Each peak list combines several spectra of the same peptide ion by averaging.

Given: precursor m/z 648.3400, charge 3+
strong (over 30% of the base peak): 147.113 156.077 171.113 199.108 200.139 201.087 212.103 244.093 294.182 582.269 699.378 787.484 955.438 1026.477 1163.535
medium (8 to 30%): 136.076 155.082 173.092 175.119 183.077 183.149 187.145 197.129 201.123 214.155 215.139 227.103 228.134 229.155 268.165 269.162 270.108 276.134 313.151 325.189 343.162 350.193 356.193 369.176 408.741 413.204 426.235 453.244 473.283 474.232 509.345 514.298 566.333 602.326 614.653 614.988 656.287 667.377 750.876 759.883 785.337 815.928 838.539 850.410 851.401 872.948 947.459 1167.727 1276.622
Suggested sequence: TPNIQIIHAGLEC[Carbamidomethyl]GL[Dioxidation]FK - 99%
Mods: carbamidomethylation on C13 and dioxidation on L15; Explained intensity: 38%; Bond coverage: 12 of 16; Protein: Cytosol non-specific dipeptidase (pepD, P15288); Protein positions: 422-438; Order not fixed by the main ion series: Q5-I6, G10-L11, C13-L15
Identified fragments: {"y1": 147.11, "a2": 171.11, "b2": 199.11, "y2": 294.18, "b3": 313.15, "internal PNI": 325.19, "internal NIQ": 356.19, "b4": 426.24, "internal PNIQ": 453.24, "b10-H2O++": 514.30, "y10++": 582.27, "y16+++": 614.65, "y16+++ isotope": 614.99, "y5": 656.29, "b6": 667.38, "y13-NH3++": 750.88, "y6": 785.34, "y14++": 815.93, "y15++": 872.95, "y8": 955.44, "y9": 1026.48, "y10": 1163.54, "y11": 1276.62}

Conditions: Species sampled: Escherichia coli. Which fragmentation method? HCD.